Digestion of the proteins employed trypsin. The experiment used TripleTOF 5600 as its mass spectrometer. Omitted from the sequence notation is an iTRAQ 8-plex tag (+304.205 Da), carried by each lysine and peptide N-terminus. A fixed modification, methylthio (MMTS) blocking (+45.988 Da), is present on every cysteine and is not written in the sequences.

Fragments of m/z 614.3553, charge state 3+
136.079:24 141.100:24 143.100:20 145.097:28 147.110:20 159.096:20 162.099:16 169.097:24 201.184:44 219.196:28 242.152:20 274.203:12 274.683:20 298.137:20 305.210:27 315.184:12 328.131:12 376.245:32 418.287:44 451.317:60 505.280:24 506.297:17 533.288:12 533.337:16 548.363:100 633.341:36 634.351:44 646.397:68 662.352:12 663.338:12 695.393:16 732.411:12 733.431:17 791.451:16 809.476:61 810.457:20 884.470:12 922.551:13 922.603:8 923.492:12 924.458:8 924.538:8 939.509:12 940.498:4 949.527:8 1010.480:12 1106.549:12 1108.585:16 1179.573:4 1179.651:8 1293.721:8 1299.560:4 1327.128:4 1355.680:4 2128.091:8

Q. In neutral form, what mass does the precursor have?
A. Result 1840.044 Da; calc: (m/z − 1.00728) × 3.

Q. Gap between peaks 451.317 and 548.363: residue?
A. That is a gap of 97.046, so it matches proline (P) (residue mass 97.053).

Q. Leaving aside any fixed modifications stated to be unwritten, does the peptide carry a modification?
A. None to report.

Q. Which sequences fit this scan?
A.
1. LLDYLQENPK (confidence 99%)

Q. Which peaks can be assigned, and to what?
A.
* 548.36 = y2
* 646.40 = b3
* 809.48 = b4
* 451.32 = y1
* 305.21 = intact tag
* 791.45 = y4
* 922.55 = b5
* 1179.65 = b7
* 1293.72 = b8